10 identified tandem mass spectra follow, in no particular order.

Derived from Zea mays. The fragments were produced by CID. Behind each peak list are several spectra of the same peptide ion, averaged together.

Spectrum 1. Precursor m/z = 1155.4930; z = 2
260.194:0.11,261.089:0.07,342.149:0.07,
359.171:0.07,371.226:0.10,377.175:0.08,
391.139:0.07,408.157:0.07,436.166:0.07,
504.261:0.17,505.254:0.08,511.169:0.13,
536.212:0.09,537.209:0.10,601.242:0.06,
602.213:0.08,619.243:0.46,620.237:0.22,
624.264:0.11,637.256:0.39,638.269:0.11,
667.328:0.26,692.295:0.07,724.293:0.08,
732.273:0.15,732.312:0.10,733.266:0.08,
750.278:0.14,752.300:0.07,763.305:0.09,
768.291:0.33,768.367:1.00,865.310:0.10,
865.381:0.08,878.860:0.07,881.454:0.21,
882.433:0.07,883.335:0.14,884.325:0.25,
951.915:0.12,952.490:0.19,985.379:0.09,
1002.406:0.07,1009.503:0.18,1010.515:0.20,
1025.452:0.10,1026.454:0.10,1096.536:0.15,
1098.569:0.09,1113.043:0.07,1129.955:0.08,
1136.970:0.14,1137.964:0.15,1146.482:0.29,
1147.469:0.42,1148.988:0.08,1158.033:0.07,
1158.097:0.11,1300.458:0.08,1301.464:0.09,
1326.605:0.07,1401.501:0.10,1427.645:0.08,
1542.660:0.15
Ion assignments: [(260.194, "y2 +LK"), (504.261, "y4 +DE"), (667.328, "y5 +Y"), (768.367, "y6 +T"), (881.454, "y7 +I"), (952.490, "y8 +A"), (1009.503, "y9 +G"), (1096.536, "y10 +S"), (1326.605, "y12 +DN(deam)"), (1427.645, "y13 +T"), (1542.660, "y14 +D"), (951.915, "y17^2 +QTM"), (1025.452, "y18^2 +F"), (261.089, "b2 +EM"), (408.157, "b3 +F"), (536.212, "b4 +Q"), (637.256, "b5 +T"), (768.291, "b6 +M"), (883.335, "b7 +D"), (1301.464, "b11"), (371.226, "y3-H2O"), (763.305, "y14-NH3^2"), (878.860, "y16-H2O^2"), (619.243, "b5-H2O"), (620.237, "b5-NH3"), (750.278, "b6-H2O"), (865.310, "b7-H2O"), (1146.482, "precursor-H2O^2"), (359.171, "internal-FQT-H2O"), (377.175, "internal-FQT"), (638.269, "b5 iso1"), (1010.515, "y9 iso1")]
Possible peptides:
1. EMFQTMDTDN(deam)SGAITYDELK, probability 0.99

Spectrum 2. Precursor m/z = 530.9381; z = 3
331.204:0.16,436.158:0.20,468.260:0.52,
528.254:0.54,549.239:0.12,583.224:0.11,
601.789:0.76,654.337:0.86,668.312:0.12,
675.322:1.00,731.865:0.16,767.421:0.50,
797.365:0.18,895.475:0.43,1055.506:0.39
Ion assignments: [(331.204, "y3 +VGR"), (468.260, "y4 +H"), (654.337, "y5 +W"), (767.421, "y6 +L"), (895.475, "y7 +Q"), (1055.506, "y8 +C(cam)"), (528.254, "y8^2"), (601.789, "y9^2 +F"), (675.322, "y10^2 +F"), (731.865, "y11^2 +I"), (436.158, "internal-FC(cam)Q"), (549.239, "internal-FC(cam)QL"), (583.224, "internal-FFC(cam)Q")]
Possible peptides:
1. GAIFFC(cam)QLWHVGR, probability 0.99

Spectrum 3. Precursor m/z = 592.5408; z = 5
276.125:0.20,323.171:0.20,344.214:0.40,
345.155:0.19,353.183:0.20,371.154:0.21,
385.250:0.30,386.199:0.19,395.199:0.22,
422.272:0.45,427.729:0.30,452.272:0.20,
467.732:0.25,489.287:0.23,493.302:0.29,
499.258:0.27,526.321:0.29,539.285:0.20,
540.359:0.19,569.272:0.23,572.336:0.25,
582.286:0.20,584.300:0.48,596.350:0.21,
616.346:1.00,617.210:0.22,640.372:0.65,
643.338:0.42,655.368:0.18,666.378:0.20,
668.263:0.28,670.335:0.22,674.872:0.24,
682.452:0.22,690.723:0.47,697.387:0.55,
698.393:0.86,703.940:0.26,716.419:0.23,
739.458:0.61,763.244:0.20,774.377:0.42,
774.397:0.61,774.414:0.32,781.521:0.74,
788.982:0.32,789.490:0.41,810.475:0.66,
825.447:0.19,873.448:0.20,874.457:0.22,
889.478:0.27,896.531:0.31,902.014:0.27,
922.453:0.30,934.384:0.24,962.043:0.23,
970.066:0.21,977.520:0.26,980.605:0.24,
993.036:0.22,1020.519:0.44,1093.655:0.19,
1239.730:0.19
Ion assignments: [(422.272, "y3 +FKK"), (493.302, "y4 +A"), (640.372, "y5 +F"), (697.387, "y6 +G"), (810.475, "y7 +L"), (980.605, "y9 +AV"), (1093.655, "y10 +I"), (703.940, "y13^2 +GKK"), (739.458, "y14^2 +A"), (788.982, "y15^2 +V"), (526.321, "y15^3"), (896.531, "y17^2 +NT"), (970.066, "y18^2 +F"), (690.723, "y19^3 +M"), (616.346, "b5"), (889.478, "b8 +VSS"), (1020.519, "b9 +M"), (584.300, "b10^2 +F"), (499.258, "b4-H2O"), (698.393, "b6-NH3"), (276.125, "internal-GFA"), (385.250, "internal-AGKK"), (386.199, "internal-NTVA"), (789.490, "y15^2 iso1")]
Possible peptides:
1. FVNRVVSSMFNTVAGKKIAVLGFAFKK, probability 0.99

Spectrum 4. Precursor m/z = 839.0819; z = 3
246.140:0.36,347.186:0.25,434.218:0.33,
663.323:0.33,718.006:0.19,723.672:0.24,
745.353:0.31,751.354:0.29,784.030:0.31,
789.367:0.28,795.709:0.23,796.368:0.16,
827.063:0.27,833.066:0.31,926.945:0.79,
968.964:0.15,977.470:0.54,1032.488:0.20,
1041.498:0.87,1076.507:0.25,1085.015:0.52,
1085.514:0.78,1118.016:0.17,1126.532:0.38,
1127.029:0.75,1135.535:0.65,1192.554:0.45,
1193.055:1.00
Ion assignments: [(246.140, "y2 +NI"), (347.186, "y3 +T"), (434.218, "y4 +S"), (663.323, "y6 +TQ"), (926.945, "b17^2"), (977.470, "b18^2 +T"), (1041.498, "b19^2 +Q"), (1085.015, "b20^2 +S"), (1135.535, "b21^2 +T"), (1192.554, "b22^2 +N"), (1032.488, "b19-H2O^2"), (1126.532, "b21-H2O^2"), (1127.029, "b21-NH3^2"), (833.066, "precursor-H2O^3"), (1085.514, "b20^2 iso1"), (1193.055, "b22^2 iso1")]
Possible peptides:
1. ESLTAHGVSELLSDHLYTQSTNI, probability 0.90

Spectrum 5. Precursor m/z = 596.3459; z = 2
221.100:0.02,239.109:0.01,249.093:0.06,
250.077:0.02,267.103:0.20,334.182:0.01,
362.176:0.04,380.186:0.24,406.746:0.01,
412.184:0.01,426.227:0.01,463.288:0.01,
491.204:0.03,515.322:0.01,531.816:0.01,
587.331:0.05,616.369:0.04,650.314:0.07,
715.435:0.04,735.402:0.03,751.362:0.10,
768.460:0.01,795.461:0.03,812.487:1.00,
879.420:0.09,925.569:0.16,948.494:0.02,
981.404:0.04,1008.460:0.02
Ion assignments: [(515.322, "y4"), (616.369, "y5 +T"), (715.435, "y6 +V"), (812.487, "y7 +P"), (406.746, "y7^2"), (925.569, "y8 +I"), (463.288, "y8^2"), (531.816, "y9^2 +H"), (267.103, "b2 +EH"), (380.186, "b3 +I"), (795.461, "y7-NH3"), (249.093, "b2-H2O"), (362.176, "b3-H2O"), (239.109, "a2"), (587.331, "precursor-H2O^2"), (426.227, "internal-PVTQ")]
Possible peptides:
1. EHIPVTQLVR, probability 0.99

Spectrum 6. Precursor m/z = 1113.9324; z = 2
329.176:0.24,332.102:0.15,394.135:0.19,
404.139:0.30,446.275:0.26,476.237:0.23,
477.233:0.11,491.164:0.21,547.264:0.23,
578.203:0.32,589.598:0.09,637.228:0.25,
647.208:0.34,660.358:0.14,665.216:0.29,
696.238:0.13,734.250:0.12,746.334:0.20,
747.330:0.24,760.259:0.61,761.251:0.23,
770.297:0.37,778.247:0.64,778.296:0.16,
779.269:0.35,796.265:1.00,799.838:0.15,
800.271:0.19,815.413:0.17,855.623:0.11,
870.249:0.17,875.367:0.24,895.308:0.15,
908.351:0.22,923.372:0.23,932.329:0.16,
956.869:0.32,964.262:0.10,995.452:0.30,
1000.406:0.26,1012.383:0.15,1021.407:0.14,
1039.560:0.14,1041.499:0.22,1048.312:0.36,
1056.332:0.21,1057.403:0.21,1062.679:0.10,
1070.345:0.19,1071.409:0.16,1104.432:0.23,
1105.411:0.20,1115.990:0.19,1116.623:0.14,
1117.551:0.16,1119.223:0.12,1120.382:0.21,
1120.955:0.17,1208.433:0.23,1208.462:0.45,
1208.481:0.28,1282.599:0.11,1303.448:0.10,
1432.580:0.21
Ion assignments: [(476.237, "y4"), (547.264, "y5 +A"), (404.139, "b5"), (491.164, "b6 +S"), (578.203, "b7 +S"), (665.216, "b8 +S"), (796.265, "b9 +M"), (1021.407, "b11 +PQ"), (329.176, "y3-H2O"), (647.208, "b8-H2O"), (778.247, "b9-H2O"), (1303.448, "b15-H2O"), (637.228, "a8"), (1105.411, "precursor-NH3^2"), (477.233, "y4 iso1")]
Possible peptides:
1. GGDSSSSSMPQGEGGDEDAEEAK, probability 0.90

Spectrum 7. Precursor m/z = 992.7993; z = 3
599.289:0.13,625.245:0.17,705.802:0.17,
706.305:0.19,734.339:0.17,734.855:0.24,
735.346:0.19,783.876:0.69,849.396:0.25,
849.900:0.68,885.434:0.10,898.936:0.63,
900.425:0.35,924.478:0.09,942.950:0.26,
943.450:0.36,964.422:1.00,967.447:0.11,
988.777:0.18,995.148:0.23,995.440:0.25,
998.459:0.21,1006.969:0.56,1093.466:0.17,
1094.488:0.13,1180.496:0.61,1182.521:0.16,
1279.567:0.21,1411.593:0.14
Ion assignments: [(625.245, "y5"), (964.422, "y8 +PEL"), (1093.466, "y9 +E"), (1180.496, "y10 +S"), (1279.567, "y11 +V"), (705.802, "y12^2 +M"), (734.339, "b14^2"), (783.876, "b15^2 +V"), (849.396, "b16^2 +M"), (898.936, "b17^2 +V"), (1006.969, "b19^2 +SE"), (706.305, "y12^2 iso1")]
Possible peptides:
1. GPFSVHHASLYVDGVMVSEPELYDDGR, probability 0.90

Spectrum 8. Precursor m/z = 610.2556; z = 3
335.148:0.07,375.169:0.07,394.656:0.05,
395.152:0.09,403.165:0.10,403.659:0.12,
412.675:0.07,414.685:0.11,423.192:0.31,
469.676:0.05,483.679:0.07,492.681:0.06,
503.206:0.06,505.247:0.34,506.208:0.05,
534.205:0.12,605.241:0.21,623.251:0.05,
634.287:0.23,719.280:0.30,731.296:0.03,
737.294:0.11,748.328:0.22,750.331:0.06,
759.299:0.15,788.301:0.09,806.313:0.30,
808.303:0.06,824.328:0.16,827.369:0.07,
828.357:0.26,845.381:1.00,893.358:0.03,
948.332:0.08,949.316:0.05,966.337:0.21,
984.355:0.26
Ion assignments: [(335.148, "y2 +C(cam)R"), (505.247, "y4 +GI"), (634.287, "y5 +E"), (748.328, "y6 +N"), (845.381, "y7 +P"), (423.192, "y7^2"), (503.206, "y8^2 +C(cam)"), (623.251, "b6"), (737.294, "b7 +N"), (824.328, "b8 +S"), (984.355, "b9 +C(cam)"), (492.681, "b9^2"), (731.296, "y6-NH3"), (827.369, "y7-H2O"), (828.357, "y7-NH3"), (414.685, "y7-NH3^2"), (403.165, "b4-H2O"), (534.205, "b5-H2O"), (605.241, "b6-H2O"), (719.280, "b7-H2O"), (806.313, "b8-H2O"), (403.659, "b8-H2O^2"), (966.337, "b9-H2O"), (483.679, "b9-H2O^2")]
Possible peptides:
1. EPGHMANSC(cam)PNEGIC(cam)R, probability 0.99

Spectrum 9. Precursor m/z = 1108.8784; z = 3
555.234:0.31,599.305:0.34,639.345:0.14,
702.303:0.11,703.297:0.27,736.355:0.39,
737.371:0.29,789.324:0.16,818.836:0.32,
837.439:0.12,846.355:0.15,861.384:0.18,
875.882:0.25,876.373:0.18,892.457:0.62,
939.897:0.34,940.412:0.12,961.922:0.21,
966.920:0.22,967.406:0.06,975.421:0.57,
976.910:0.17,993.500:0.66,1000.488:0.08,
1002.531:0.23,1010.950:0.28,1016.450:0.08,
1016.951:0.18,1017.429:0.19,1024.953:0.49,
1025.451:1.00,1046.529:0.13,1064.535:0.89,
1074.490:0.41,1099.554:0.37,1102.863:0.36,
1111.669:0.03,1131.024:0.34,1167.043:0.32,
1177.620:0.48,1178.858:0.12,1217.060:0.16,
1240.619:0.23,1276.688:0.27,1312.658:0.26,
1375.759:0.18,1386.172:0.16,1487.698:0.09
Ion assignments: [(599.305, "y5"), (736.355, "y6 +H"), (892.457, "y8 +GV"), (993.500, "y9 +T"), (1064.535, "y10 +A"), (1177.620, "y11 +I"), (1276.688, "y12 +V"), (1375.759, "y13 +V"), (555.234, "b6"), (702.303, "b7 +F"), (789.324, "b8 +S"), (846.355, "b9 +G"), (818.836, "b16^2"), (939.897, "b18^2 +IE"), (975.421, "b19^2 +A"), (1024.953, "b20^2 +V"), (1074.490, "b21^2 +V"), (1131.024, "b22^2 +I"), (1217.060, "b24^2 +AT"), (1487.698, "b29^2"), (1046.529, "y10-H2O"), (966.920, "b19-NH3^2"), (1102.863, "precursor-H2O^3"), (737.371, "y6 iso1"), (940.412, "b18^2 iso1"), (967.406, "b19-NH3^2 iso1"), (1025.451, "b20^2 iso1")]
Possible peptides:
1. GPGDEVFSGSTC(cam)KQGEIEAVVIATGVHTFFGK, probability 0.90

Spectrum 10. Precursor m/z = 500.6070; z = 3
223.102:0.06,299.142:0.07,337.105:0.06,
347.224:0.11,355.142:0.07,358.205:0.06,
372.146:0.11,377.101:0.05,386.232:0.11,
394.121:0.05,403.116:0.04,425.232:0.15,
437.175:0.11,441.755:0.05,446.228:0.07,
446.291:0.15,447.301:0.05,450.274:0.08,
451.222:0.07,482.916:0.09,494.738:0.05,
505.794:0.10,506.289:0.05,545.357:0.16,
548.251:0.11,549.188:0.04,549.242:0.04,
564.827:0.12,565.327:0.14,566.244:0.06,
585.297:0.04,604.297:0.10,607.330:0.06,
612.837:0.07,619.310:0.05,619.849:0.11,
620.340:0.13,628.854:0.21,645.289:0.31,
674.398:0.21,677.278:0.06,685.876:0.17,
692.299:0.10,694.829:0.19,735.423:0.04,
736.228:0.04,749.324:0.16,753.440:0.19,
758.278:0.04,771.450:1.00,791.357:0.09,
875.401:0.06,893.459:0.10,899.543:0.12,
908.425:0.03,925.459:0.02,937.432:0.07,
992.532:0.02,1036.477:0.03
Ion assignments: [(347.224, "y3 +VTK"), (446.291, "y4 +V"), (545.357, "y5 +V"), (674.398, "y6 +E"), (771.450, "y7 +P"), (386.232, "y7^2"), (899.543, "y8 +K"), (450.274, "y8^2"), (564.827, "y10^2 +TQ"), (628.854, "y11^2 +Q"), (685.876, "y12^2 +N"), (372.146, "b3 +ENQ"), (753.440, "y7-H2O"), (505.794, "y9-NH3^2"), (619.849, "y11-H2O^2"), (620.340, "y11-NH3^2"), (937.432, "b8-H2O"), (358.205, "internal-TQK"), (425.232, "internal-PEVV"), (447.301, "y4 iso1"), (506.289, "y9-NH3^2 iso1"), (565.327, "y10^2 iso1")]
Possible peptides:
1. ENQTQKPEVVVTK, probability 0.99